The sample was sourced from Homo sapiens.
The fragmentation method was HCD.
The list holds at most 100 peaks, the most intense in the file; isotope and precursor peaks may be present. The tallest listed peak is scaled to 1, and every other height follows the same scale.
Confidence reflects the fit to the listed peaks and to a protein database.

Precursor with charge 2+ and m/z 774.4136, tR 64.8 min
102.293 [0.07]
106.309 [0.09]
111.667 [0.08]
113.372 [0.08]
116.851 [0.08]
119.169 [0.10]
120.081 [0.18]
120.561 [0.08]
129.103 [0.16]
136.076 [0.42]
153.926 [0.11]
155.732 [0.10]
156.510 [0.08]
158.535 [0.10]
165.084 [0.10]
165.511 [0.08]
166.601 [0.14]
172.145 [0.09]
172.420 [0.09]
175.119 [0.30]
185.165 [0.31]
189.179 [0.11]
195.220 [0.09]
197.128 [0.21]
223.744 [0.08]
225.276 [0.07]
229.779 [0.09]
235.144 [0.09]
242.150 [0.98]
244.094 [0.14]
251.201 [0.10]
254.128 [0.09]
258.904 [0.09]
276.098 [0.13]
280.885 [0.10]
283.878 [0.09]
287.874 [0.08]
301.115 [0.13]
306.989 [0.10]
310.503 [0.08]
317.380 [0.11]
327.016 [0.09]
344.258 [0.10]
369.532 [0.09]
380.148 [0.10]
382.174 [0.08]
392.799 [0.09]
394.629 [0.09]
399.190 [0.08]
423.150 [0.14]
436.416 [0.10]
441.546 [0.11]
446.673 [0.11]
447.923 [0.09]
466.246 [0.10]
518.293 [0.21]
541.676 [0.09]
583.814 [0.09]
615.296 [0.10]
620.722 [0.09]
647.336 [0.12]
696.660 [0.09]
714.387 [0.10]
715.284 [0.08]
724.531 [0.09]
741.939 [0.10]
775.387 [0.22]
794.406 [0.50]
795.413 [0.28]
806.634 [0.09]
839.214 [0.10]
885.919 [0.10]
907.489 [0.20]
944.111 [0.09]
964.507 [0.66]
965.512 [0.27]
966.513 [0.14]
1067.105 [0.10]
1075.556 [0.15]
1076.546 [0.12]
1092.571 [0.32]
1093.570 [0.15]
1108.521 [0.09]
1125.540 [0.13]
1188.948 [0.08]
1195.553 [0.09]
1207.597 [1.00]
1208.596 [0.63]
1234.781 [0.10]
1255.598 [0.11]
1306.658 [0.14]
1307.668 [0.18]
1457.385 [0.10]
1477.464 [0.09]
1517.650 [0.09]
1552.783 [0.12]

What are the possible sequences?
GALVDQGIFEELTR
Posterior probability: 99%

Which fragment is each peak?
y10 1207.597, b3 242.150, y8 964.507, y10 M+1 1208.596, y6 794.406, y9 1092.571, y1 175.119, y6 M+1 795.413, y8 M+1 965.512, y4 518.293, y7 907.489, y11 M+1 1307.668, Imm-F 120.081, y9 M+1 1093.570, y8 M+2 966.513, y11 1306.658, int(DQG) 301.115, y5 647.336

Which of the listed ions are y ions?
y1, y4, y5, y6, y7, y8, y9, y10 and y11.

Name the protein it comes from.
TBC1 domain family member 9B (TBC1D9B, Q66K14), residues 634 to 647.

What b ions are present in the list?
b3.